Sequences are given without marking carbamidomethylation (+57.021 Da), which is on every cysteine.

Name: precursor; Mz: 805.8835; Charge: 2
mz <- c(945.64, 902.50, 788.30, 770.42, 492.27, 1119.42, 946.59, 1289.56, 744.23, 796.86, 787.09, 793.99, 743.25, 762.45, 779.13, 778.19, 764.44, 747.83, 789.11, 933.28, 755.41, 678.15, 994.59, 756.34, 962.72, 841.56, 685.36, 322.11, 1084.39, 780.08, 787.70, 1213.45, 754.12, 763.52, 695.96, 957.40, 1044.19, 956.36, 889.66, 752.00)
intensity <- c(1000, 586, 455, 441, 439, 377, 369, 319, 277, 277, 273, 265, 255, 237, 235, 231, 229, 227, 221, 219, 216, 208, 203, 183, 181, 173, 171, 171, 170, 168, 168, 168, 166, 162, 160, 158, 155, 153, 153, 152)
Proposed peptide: (ac)-AAAAAEQDYWGLFR
Posterior probability: 99%
Lower-ranked matches: none
Modified residues: acetylation on the N-terminus
Mass error: -0.0 ppm
Matched intensity: 30%
Bonds covered: 7 of 13
Fragment matches: 322.11: y2, 492.27: y4, 678.15: y5 or y11²⁺, 770.42: b8, 796.86: p-H2O²⁺, 841.56: y6, 933.28: b9, 956.36: y7, 1084.39: y8, 1119.42: b10, 1213.45: y9, 1289.56: b12

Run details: For digestion, trypsin was used. The spectra were recorded with CID fragmentation. Fragment m/z values are accurate only to about 0.5.